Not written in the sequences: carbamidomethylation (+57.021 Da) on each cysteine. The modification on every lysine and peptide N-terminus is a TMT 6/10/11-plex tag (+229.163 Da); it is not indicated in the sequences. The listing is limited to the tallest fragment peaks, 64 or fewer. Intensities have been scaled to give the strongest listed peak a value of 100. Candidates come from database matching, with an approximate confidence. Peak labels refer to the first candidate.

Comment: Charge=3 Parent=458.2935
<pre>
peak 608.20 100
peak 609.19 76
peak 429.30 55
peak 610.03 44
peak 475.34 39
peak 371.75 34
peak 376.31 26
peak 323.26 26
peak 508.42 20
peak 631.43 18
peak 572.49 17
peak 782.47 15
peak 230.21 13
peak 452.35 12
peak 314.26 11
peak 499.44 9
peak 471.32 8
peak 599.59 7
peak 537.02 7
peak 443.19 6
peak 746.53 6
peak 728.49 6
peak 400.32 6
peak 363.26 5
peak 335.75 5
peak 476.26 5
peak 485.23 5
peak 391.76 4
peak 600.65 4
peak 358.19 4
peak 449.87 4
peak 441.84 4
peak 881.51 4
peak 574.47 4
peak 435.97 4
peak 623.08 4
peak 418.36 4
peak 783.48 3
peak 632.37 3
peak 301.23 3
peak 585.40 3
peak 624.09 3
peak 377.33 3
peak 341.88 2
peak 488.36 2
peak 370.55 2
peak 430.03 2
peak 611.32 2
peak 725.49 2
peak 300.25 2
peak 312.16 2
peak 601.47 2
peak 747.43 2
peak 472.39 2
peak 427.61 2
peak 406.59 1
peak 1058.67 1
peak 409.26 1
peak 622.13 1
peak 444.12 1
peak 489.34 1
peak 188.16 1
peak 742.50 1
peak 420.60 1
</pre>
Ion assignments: {"475.34": "y(2)", "371.75": "b(5) 2+", "376.31": "y(1)", "508.42": "y(7) 2+", "631.43": "y(4)", "782.47": "b(6)-NH3", "314.26": "b(4) 2+", "499.44": "b(8) 2+ or y(7)-H2O 2+", "471.32": "b(3)", "537.02": "y(8) 2+", "746.53": "y(5)", "728.49": "y(5)-H2O", "400.32": "b(6) 2+", "476.26": "y(2) iso1", "358.19": "b(2)", "449.87": "b(7) 2+", "881.51": "b(7)-NH3", "574.47": "y(3)", "783.48": "b(6)-NH3 iso1", "632.37": "y(4) iso1", "301.23": "b(1)", "377.33": "y(1) iso1", "747.43": "y(5) iso1", "472.39": "b(3) iso1", "742.50": "b(5)"}
Sequence: AGIRDGVVK - 99%
Chemical formula: C55[13C]8H111N15[15N]2O16
Calculated mass: 1371.8604 Da
Error: -1.2 ppm
Backbone bonds with an ion: 8 of 8
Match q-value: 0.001
Order not shown by the fragments: none

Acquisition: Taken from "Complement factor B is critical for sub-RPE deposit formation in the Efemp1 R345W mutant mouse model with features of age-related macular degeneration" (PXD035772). The sample was sourced from Mus musculus. Protease used: trypsin. Acquisition details: instrument Orbitrap Fusion Lumos, fragmentation CID. MS2 resolution: low (0.5 m/z tolerance).